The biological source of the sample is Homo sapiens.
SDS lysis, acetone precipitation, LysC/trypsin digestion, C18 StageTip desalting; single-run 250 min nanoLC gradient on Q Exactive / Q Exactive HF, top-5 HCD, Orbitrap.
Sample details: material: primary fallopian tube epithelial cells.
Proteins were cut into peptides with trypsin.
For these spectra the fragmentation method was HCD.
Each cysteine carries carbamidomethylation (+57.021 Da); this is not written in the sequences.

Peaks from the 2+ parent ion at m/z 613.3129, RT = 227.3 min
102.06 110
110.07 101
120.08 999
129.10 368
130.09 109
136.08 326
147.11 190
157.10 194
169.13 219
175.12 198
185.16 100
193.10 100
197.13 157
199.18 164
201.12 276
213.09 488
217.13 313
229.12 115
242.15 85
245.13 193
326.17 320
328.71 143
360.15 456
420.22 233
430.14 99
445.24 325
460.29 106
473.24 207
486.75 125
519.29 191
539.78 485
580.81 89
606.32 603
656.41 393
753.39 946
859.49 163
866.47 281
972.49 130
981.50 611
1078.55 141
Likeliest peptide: FPDIFSVASSR
Conf.: 99%
Mods: none
Elemental formula: C56H84N14O17
Theoretical neutral mass: 1224.6139 Da
Explained intensity: 68%
Protein's organism: Homo sapiens
Measured neutral mass: 1224.611 Da
Residues the ladder does not order: A8-S10
Peaks accounted for:
120.08: imm. F
175.12: y1
201.12: internal DI-CO
213.09: internal PD
217.13: a2
229.12: internal DI
245.13: b2
326.17: internal PDI
360.15: b3
420.22: y4
445.24: a4
473.24: b4
519.29: y5
539.78: y10++
606.32: y6
753.39: y7
866.47: y8
981.50: y9
1078.55: y10